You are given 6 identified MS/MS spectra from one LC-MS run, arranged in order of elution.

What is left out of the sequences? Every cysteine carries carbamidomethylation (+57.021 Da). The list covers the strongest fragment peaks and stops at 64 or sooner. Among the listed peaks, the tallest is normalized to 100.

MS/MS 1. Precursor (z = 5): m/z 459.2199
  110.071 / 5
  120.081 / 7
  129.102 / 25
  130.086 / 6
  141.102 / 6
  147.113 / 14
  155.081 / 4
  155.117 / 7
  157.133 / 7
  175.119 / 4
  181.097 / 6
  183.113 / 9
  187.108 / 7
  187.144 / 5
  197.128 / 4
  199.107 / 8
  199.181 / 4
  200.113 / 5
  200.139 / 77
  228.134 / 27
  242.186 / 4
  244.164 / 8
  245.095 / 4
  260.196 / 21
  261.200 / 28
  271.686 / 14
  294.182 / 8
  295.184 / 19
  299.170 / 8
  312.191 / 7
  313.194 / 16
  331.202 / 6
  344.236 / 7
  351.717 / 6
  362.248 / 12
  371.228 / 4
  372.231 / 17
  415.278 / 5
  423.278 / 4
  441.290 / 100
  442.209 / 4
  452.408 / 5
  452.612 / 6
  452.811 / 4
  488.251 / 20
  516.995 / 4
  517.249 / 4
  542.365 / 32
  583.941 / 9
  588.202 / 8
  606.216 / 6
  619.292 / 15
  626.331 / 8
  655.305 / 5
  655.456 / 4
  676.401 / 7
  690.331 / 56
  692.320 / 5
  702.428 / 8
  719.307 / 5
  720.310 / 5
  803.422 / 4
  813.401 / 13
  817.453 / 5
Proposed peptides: {"NITDVGHLEHDADDGEDKIAK": "good, 90%"}
Peaks accounted for:
  110.071 / 5 (imm(H))
  120.081 / 7 (unassigned)
  129.102 / 25 (y1-H2O)
  130.086 / 6 (y1-NH3)
  141.102 / 6 (unassigned)
  147.113 / 14 (y1)
  155.081 / 4 (unassigned)
  155.117 / 7 (unassigned)
  157.133 / 7 (unassigned)
  175.119 / 4 (unassigned)
  181.097 / 6 (unassigned)
  183.113 / 9 (unassigned)
  187.108 / 7 (unassigned)
  187.144 / 5 (unassigned)
  197.128 / 4 (unassigned)
  199.107 / 8 (unassigned)
  199.181 / 4 (unassigned)
  200.113 / 5 (unassigned)
  200.139 / 77 (a2)
  228.134 / 27 (b2)
  242.186 / 4 (unassigned)
  244.164 / 8 (unassigned)
  245.095 / 4 (unassigned)
  260.196 / 21 (unassigned)
  261.200 / 28 (unassigned)
  271.686 / 14 (unassigned)
  294.182 / 8 (unassigned)
  295.184 / 19 (unassigned)
  299.170 / 8 (unassigned)
  312.191 / 7 (unassigned)
  313.194 / 16 (unassigned)
  331.202 / 6 (unassigned)
  344.236 / 7 (unassigned)
  351.717 / 6 (unassigned)
  362.248 / 12 (unassigned)
  371.228 / 4 (unassigned)
  372.231 / 17 (unassigned)
  415.278 / 5 (unassigned)
  423.278 / 4 (unassigned)
  441.290 / 100 (unassigned)
  442.209 / 4 (unassigned)
  452.408 / 5 (unassigned)
  452.612 / 6 (unassigned)
  452.811 / 4 (unassigned)
  488.251 / 20 (unassigned)
  516.995 / 4 (unassigned)
  517.249 / 4 (unassigned)
  542.365 / 32 (unassigned)
  583.941 / 9 (y16^3)
  588.202 / 8 (unassigned)
  606.216 / 6 (unassigned)
  619.292 / 15 (unassigned)
  626.331 / 8 (unassigned)
  655.305 / 5 (y18^3)
  655.456 / 4 (unassigned)
  676.401 / 7 (unassigned)
  690.331 / 56 (unassigned)
  692.320 / 5 (b19^3)
  702.428 / 8 (unassigned)
  719.307 / 5 (unassigned)
  720.310 / 5 (unassigned)
  803.422 / 4 (unassigned)
  813.401 / 13 (unassigned)
  817.453 / 5 (unassigned)
Likely co-fragmented peptide: NLAMPM(ox)PK (2+, m/z 459.23): y2 244.164, b3 299.170, y4 488.251, y5 619.292, y6 690.331, y7 803.422

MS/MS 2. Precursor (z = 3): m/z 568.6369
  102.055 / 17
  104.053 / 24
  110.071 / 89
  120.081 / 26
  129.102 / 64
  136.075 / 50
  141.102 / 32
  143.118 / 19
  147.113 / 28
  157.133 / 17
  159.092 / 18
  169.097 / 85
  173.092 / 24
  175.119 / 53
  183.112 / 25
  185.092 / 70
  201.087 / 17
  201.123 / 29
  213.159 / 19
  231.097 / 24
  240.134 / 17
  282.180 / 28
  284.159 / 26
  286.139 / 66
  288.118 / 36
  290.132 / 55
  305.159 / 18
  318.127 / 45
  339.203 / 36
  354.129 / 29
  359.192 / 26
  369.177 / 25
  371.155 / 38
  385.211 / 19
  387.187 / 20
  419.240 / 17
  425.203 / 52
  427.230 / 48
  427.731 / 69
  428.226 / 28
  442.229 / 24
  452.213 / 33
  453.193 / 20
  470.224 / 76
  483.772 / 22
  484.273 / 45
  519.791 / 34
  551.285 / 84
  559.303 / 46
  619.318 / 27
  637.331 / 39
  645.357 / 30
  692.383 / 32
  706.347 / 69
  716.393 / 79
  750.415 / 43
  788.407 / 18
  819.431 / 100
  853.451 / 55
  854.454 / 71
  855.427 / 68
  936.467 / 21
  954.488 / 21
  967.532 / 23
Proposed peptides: {"HSILEGLVYDKNTSK": "good, 90%"}
Peaks accounted for:
  102.055 / 17 (imm(E))
  104.053 / 24 (unassigned)
  110.071 / 89 (imm(H))
  120.081 / 26 (unassigned)
  129.102 / 64 (y1-H2O)
  136.075 / 50 (imm(Y))
  141.102 / 32 (unassigned)
  143.118 / 19 (unassigned)
  147.113 / 28 (y1)
  157.133 / 17 (unassigned)
  159.092 / 18 (y3-H2O^2)
  169.097 / 85 (unassigned)
  173.092 / 24 (unassigned)
  175.119 / 53 (unassigned)
  183.112 / 25 (unassigned)
  185.092 / 70 (unassigned)
  201.087 / 17 (unassigned)
  201.123 / 29 (unassigned)
  213.159 / 19 (unassigned)
  231.097 / 24 (unassigned)
  240.134 / 17 (unassigned)
  282.180 / 28 (unassigned)
  284.159 / 26 (unassigned)
  286.139 / 66 (unassigned)
  288.118 / 36 (unassigned)
  290.132 / 55 (unassigned)
  305.159 / 18 (unassigned)
  318.127 / 45 (unassigned)
  339.203 / 36 (unassigned)
  354.129 / 29 (unassigned)
  359.192 / 26 (unassigned)
  369.177 / 25 (unassigned)
  371.155 / 38 (unassigned)
  385.211 / 19 (unassigned)
  387.187 / 20 (unassigned)
  419.240 / 17 (unassigned)
  425.203 / 52 (unassigned)
  427.230 / 48 (unassigned)
  427.731 / 69 (unassigned)
  428.226 / 28 (unassigned)
  442.229 / 24 (unassigned)
  452.213 / 33 (unassigned)
  453.193 / 20 (unassigned)
  470.224 / 76 (unassigned)
  483.772 / 22 (unassigned)
  484.273 / 45 (unassigned)
  519.791 / 34 (unassigned)
  551.285 / 84 (unassigned)
  559.303 / 46 (unassigned)
  619.318 / 27 (b6-H2O)
  637.331 / 39 (b6)
  645.357 / 30 (unassigned)
  692.383 / 32 (unassigned)
  706.347 / 69 (unassigned)
  716.393 / 79 (unassigned)
  750.415 / 43 (b7)
  788.407 / 18 (unassigned)
  819.431 / 100 (unassigned)
  853.451 / 55 (unassigned)
  854.454 / 71 (unassigned)
  855.427 / 68 (y7)
  936.467 / 21 (unassigned)
  954.488 / 21 (y8)
  967.532 / 23 (unassigned)

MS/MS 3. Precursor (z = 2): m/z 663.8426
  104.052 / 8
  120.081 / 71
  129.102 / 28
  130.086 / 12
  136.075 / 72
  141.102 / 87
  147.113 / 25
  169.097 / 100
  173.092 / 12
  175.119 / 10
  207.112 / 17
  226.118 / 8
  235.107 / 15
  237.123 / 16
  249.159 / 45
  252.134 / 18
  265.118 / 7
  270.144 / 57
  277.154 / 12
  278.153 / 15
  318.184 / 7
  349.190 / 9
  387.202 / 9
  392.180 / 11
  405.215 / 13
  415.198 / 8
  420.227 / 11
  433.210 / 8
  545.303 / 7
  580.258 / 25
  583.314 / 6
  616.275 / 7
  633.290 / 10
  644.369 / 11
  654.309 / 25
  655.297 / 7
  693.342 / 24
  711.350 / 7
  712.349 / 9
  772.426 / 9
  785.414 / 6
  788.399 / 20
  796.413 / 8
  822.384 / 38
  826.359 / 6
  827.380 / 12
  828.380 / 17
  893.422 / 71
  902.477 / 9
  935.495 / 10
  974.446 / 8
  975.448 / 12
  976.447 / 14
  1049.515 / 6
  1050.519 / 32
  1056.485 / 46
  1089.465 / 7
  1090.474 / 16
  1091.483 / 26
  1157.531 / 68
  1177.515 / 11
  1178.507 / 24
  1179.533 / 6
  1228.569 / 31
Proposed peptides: {"YLDYQVNIGNK": "good, 90%"}
Peaks accounted for:
  104.052 / 8 (unassigned)
  120.081 / 71 (unassigned)
  129.102 / 28 (y1-H2O)
  130.086 / 12 (y1-NH3)
  136.075 / 72 (imm(Y))
  141.102 / 87 (unassigned)
  147.113 / 25 (y1)
  169.097 / 100 (unassigned)
  173.092 / 12 (unassigned)
  175.119 / 10 (unassigned)
  207.112 / 17 (unassigned)
  226.118 / 8 (unassigned)
  235.107 / 15 (unassigned)
  237.123 / 16 (unassigned)
  249.159 / 45 (a2)
  252.134 / 18 (unassigned)
  265.118 / 7 (unassigned)
  270.144 / 57 (unassigned)
  277.154 / 12 (b2)
  278.153 / 15 (unassigned)
  318.184 / 7 (unassigned)
  349.190 / 9 (unassigned)
  387.202 / 9 (unassigned)
  392.180 / 11 (b3)
  405.215 / 13 (unassigned)
  415.198 / 8 (unassigned)
  420.227 / 11 (unassigned)
  433.210 / 8 (unassigned)
  545.303 / 7 (y5)
  580.258 / 25 (unassigned)
  583.314 / 6 (unassigned)
  616.275 / 7 (unassigned)
  633.290 / 10 (unassigned)
  644.369 / 11 (y6)
  654.309 / 25 (unassigned)
  655.297 / 7 (unassigned)
  693.342 / 24 (unassigned)
  711.350 / 7 (unassigned)
  712.349 / 9 (unassigned)
  772.426 / 9 (y7)
  785.414 / 6 (unassigned)
  788.399 / 20 (unassigned)
  796.413 / 8 (unassigned)
  822.384 / 38 (unassigned)
  826.359 / 6 (unassigned)
  827.380 / 12 (unassigned)
  828.380 / 17 (unassigned)
  893.422 / 71 (unassigned)
  902.477 / 9 (unassigned)
  935.495 / 10 (y8)
  974.446 / 8 (unassigned)
  975.448 / 12 (unassigned)
  976.447 / 14 (unassigned)
  1049.515 / 6 (unassigned)
  1050.519 / 32 (y9)
  1056.485 / 46 (unassigned)
  1089.465 / 7 (unassigned)
  1090.474 / 16 (unassigned)
  1091.483 / 26 (unassigned)
  1157.531 / 68 (unassigned)
  1177.515 / 11 (unassigned)
  1178.507 / 24 (unassigned)
  1179.533 / 6 (unassigned)
  1228.569 / 31 (unassigned)

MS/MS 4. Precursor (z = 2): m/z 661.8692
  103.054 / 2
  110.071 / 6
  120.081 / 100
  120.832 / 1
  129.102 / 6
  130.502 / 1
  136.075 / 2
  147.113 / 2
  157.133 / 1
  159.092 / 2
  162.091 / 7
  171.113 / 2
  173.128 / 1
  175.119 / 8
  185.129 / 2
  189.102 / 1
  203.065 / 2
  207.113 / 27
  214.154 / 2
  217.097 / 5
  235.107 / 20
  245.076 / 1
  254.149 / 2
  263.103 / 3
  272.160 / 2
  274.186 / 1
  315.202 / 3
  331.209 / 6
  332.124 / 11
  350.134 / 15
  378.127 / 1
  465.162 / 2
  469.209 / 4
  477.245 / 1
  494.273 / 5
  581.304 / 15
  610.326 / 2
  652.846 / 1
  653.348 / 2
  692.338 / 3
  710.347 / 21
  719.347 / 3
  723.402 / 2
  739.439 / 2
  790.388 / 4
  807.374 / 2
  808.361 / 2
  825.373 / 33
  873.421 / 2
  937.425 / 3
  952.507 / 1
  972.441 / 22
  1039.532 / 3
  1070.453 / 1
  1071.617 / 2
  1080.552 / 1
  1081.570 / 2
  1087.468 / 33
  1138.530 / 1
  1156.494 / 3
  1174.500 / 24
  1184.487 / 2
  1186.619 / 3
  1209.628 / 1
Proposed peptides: {"IGLSTQLGYAATK": "good, 90%"}
Peaks accounted for:
  103.054 / 2 (unassigned)
  110.071 / 6 (unassigned)
  120.081 / 100 (unassigned)
  120.832 / 1 (unassigned)
  129.102 / 6 (y1-H2O)
  130.502 / 1 (unassigned)
  136.075 / 2 (imm(Y))
  147.113 / 2 (y1)
  157.133 / 1 (unassigned)
  159.092 / 2 (unassigned)
  162.091 / 7 (unassigned)
  171.113 / 2 (b2)
  173.128 / 1 (unassigned)
  175.119 / 8 (unassigned)
  185.129 / 2 (unassigned)
  189.102 / 1 (unassigned)
  203.065 / 2 (unassigned)
  207.113 / 27 (unassigned)
  214.154 / 2 (unassigned)
  217.097 / 5 (unassigned)
  235.107 / 20 (unassigned)
  245.076 / 1 (unassigned)
  254.149 / 2 (unassigned)
  263.103 / 3 (unassigned)
  272.160 / 2 (unassigned)
  274.186 / 1 (unassigned)
  315.202 / 3 (unassigned)
  331.209 / 6 (unassigned)
  332.124 / 11 (unassigned)
  350.134 / 15 (unassigned)
  378.127 / 1 (unassigned)
  465.162 / 2 (unassigned)
  469.209 / 4 (unassigned)
  477.245 / 1 (unassigned)
  494.273 / 5 (unassigned)
  581.304 / 15 (unassigned)
  610.326 / 2 (y6)
  652.846 / 1 (unassigned)
  653.348 / 2 (precursor-NH3^2)
  692.338 / 3 (unassigned)
  710.347 / 21 (unassigned)
  719.347 / 3 (unassigned)
  723.402 / 2 (y7)
  739.439 / 2 (unassigned)
  790.388 / 4 (unassigned)
  807.374 / 2 (unassigned)
  808.361 / 2 (unassigned)
  825.373 / 33 (unassigned)
  873.421 / 2 (unassigned)
  937.425 / 3 (unassigned)
  952.507 / 1 (y9)
  972.441 / 22 (unassigned)
  1039.532 / 3 (y10)
  1070.453 / 1 (unassigned)
  1071.617 / 2 (unassigned)
  1080.552 / 1 (unassigned)
  1081.570 / 2 (unassigned)
  1087.468 / 33 (unassigned)
  1138.530 / 1 (unassigned)
  1156.494 / 3 (unassigned)
  1174.500 / 24 (unassigned)
  1184.487 / 2 (unassigned)
  1186.619 / 3 (unassigned)
  1209.628 / 1 (y12)
Likely co-fragmented peptide: FSDFDESYGVR (2+, m/z 661.29): y1 175.119, b2 235.107, y2 274.186, y3 331.209, b3 350.134, y4 494.273, y5 581.304, y6 710.347, y7 825.373, y8 972.441, y9 1087.468, y10 1174.500

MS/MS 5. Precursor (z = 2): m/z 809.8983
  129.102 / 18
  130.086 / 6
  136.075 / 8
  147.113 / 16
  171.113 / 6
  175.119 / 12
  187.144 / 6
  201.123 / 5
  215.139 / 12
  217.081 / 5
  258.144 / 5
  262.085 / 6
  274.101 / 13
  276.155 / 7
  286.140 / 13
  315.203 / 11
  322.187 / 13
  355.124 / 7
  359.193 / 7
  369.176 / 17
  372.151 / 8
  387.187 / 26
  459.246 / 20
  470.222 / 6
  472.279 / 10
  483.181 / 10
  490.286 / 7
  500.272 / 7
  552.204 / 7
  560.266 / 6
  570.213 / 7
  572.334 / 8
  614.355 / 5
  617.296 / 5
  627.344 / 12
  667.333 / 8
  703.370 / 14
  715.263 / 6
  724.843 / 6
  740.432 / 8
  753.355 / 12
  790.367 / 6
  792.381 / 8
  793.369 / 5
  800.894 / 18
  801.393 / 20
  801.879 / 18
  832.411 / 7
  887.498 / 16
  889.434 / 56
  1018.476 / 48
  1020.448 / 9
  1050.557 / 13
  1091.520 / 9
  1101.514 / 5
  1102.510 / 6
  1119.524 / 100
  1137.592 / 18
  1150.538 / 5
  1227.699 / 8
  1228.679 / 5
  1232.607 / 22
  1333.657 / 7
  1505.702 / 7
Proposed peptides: {"IGDTLTEGEMLHFR": "firm, 99%"}
Peaks accounted for:
  129.102 / 18 (unassigned)
  130.086 / 6 (unassigned)
  136.075 / 8 (unassigned)
  147.113 / 16 (unassigned)
  171.113 / 6 (b2)
  175.119 / 12 (y1)
  187.144 / 6 (TL-CO internal)
  201.123 / 5 (unassigned)
  215.139 / 12 (TL internal)
  217.081 / 5 (DT internal)
  258.144 / 5 (a3)
  262.085 / 6 (unassigned)
  274.101 / 13 (GDT internal)
  276.155 / 7 (unassigned)
  286.140 / 13 (b3)
  315.203 / 11 (unassigned)
  322.187 / 13 (y2)
  355.124 / 7 (unassigned)
  359.193 / 7 (a4)
  369.176 / 17 (b4-H2O)
  372.151 / 8 (unassigned)
  387.187 / 26 (b4)
  459.246 / 20 (y3)
  470.222 / 6 (unassigned)
  472.279 / 10 (a5)
  483.181 / 10 (unassigned)
  490.286 / 7 (unassigned)
  500.272 / 7 (b5)
  552.204 / 7 (unassigned)
  560.266 / 6 (y9^2)
  570.213 / 7 (unassigned)
  572.334 / 8 (y4)
  614.355 / 5 (unassigned)
  617.296 / 5 (unassigned)
  627.344 / 12 (unassigned)
  667.333 / 8 (y11^2)
  703.370 / 14 (y5)
  715.263 / 6 (unassigned)
  724.843 / 6 (y12^2)
  740.432 / 8 (unassigned)
  753.355 / 12 (y13^2)
  790.367 / 6 (unassigned)
  792.381 / 8 (unassigned)
  793.369 / 5 (unassigned)
  800.894 / 18 (precursor-H2O^2)
  801.393 / 20 (precursor-H2O^2 M+1)
  801.879 / 18 (unassigned)
  832.411 / 7 (y6)
  887.498 / 16 (unassigned)
  889.434 / 56 (y7)
  1018.476 / 48 (y8)
  1020.448 / 9 (unassigned)
  1050.557 / 13 (unassigned)
  1091.520 / 9 (unassigned)
  1101.514 / 5 (y9-H2O)
  1102.510 / 6 (y9-H2O M+1)
  1119.524 / 100 (y9)
  1137.592 / 18 (unassigned)
  1150.538 / 5 (unassigned)
  1227.699 / 8 (unassigned)
  1228.679 / 5 (unassigned)
  1232.607 / 22 (y10)
  1333.657 / 7 (y11)
  1505.702 / 7 (y13)

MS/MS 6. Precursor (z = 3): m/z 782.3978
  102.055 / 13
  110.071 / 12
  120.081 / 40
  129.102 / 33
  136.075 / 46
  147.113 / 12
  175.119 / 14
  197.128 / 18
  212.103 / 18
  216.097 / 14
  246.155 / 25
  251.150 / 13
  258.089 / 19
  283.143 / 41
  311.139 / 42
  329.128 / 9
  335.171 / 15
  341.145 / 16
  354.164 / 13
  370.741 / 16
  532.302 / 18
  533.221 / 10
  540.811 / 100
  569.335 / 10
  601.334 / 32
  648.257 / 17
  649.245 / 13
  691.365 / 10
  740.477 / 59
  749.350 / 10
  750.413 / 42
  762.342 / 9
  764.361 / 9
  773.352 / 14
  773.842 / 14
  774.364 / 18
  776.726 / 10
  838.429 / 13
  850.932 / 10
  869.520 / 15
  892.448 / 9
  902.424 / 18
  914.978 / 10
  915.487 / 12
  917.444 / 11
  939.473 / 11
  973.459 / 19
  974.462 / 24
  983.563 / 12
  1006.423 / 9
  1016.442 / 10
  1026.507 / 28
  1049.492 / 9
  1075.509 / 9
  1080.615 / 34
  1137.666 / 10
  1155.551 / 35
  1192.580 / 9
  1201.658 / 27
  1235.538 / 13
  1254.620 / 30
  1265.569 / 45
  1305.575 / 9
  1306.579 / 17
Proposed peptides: {"(pyro)-QIEYKEQFTDPNEPIRLNK": "firm, 99%"}
Peaks accounted for:
  102.055 / 13 (imm(E))
  110.071 / 12 (unassigned)
  120.081 / 40 (imm(F))
  129.102 / 33 (y1-H2O)
  136.075 / 46 (imm(Y))
  147.113 / 12 (y1)
  175.119 / 14 (unassigned)
  197.128 / 18 (a2)
  212.103 / 18 (unassigned)
  216.097 / 14 (unassigned)
  246.155 / 25 (unassigned)
  251.150 / 13 (unassigned)
  258.089 / 19 (unassigned)
  283.143 / 41 (unassigned)
  311.139 / 42 (unassigned)
  329.128 / 9 (unassigned)
  335.171 / 15 (unassigned)
  341.145 / 16 (PNE internal)
  354.164 / 13 (b3)
  370.741 / 16 (y6^2)
  532.302 / 18 (y9-NH3^2)
  533.221 / 10 (unassigned)
  540.811 / 100 (y9^2)
  569.335 / 10 (unassigned)
  601.334 / 32 (unassigned)
  648.257 / 17 (unassigned)
  649.245 / 13 (unassigned)
  691.365 / 10 (unassigned)
  740.477 / 59 (y6)
  749.350 / 10 (unassigned)
  750.413 / 42 (unassigned)
  762.342 / 9 (unassigned)
  764.361 / 9 (unassigned)
  773.352 / 14 (unassigned)
  773.842 / 14 (unassigned)
  774.364 / 18 (b6)
  776.726 / 10 (precursor-NH3^3)
  838.429 / 13 (unassigned)
  850.932 / 10 (y14^2)
  869.520 / 15 (y7)
  892.448 / 9 (unassigned)
  902.424 / 18 (b7)
  914.978 / 10 (y15^2)
  915.487 / 12 (y15^2 M+1)
  917.444 / 11 (unassigned)
  939.473 / 11 (unassigned)
  973.459 / 19 (unassigned)
  974.462 / 24 (unassigned)
  983.563 / 12 (y8)
  1006.423 / 9 (unassigned)
  1016.442 / 10 (unassigned)
  1026.507 / 28 (unassigned)
  1049.492 / 9 (b8)
  1075.509 / 9 (unassigned)
  1080.615 / 34 (y9)
  1137.666 / 10 (unassigned)
  1155.551 / 35 (unassigned)
  1192.580 / 9 (unassigned)
  1201.658 / 27 (unassigned)
  1235.538 / 13 (unassigned)
  1254.620 / 30 (unassigned)
  1265.569 / 45 (b10)
  1305.575 / 9 (unassigned)
  1306.579 / 17 (unassigned)
Likely co-fragmented peptide: YFVESTFTTADGVK (2+, m/z 782.88): b2 311.139, y7 691.365, y8 838.429, y9 939.473, y10 1026.507, y11 1155.551, y12 1254.620

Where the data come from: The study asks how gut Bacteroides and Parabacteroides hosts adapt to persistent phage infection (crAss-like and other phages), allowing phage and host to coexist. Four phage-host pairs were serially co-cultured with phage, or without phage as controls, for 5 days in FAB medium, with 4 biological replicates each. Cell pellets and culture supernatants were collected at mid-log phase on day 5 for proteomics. Proteins were proteolysed with trypsin. For these measurements the instrument was Orbitrap Exploris 480 and fragmentation was done by HCD.